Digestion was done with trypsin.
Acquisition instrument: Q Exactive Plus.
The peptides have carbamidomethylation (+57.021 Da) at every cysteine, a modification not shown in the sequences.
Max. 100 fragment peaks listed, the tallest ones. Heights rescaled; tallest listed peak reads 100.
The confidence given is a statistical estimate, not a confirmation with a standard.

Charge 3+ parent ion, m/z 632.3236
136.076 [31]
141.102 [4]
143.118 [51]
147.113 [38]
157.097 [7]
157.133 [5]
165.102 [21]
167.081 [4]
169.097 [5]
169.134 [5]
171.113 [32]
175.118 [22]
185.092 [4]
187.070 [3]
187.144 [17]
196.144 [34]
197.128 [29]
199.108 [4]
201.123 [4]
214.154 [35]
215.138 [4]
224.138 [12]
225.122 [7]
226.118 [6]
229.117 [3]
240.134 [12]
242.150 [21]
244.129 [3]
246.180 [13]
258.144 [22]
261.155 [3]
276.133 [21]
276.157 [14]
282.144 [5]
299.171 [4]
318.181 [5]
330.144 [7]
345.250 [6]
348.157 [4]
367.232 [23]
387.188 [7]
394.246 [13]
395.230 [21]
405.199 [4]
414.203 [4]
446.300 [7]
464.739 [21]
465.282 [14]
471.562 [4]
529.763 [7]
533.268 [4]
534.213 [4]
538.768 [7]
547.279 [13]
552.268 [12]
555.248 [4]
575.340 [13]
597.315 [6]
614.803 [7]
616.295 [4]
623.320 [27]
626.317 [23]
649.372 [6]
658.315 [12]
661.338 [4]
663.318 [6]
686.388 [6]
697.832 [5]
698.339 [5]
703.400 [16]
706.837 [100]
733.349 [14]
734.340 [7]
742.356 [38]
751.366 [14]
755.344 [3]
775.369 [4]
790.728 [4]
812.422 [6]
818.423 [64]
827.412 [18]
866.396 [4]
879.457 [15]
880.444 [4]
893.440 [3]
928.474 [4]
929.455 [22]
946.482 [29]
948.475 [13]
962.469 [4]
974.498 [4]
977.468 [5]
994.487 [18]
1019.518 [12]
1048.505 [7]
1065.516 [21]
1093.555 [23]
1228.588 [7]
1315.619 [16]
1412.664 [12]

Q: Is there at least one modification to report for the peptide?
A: None to report.

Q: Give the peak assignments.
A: 706.84 = y12++, 143.12 = internal-LG-CO, 742.36 = y13++, 147.11 = y1, 214.15 = a2, 171.11 = internal-LG, 136.08 = immonium Y, 626.32 = precursor-H2O+++, 258.14 = y2-H2O, 395.23 = b4-NH3, 242.15 = b2, 1065.52 = y9, 827.41 = y15++, 994.49 = y8, 1315.62 = y11, 879.46 = y7, 733.35 = y6-H2O, 276.16 = y2, 465.28 = b5-H2O, 751.37 = y6, 394.25 = b4-H2O, 552.27 = y4, 1412.66 = y12, 658.32 = y11++, 224.14 = b2-H2O, 387.19 = y3-H2O, 225.12 = b2-NH3, 1228.59 = y10, 1048.51 = y9-NH3, 614.80 = y10++, 734.34 = y6-NH3, 330.14 = internal-PSY-H2O, 157.10 = internal-PS-CO, 812.42 = b8-H2O, 649.37 = b7-H2O, 169.10 = internal-AP, 698.34 = y12-NH3++, 282.14 = b3-NH3, 697.83 = y12-H2O++, 977.47 = y8-NH3, 405.20 = y3, 185.09 = internal-PS, 141.10 = internal-AP-CO, 167.08 = internal-PS-H2O, 533.27 = y9++, 299.17 = b3, 348.16 = internal-PSY, 187.07 = internal-AD, 244.13 = internal-DK

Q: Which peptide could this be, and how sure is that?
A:
* QLGLAPSYADKQAFEEK - 0.99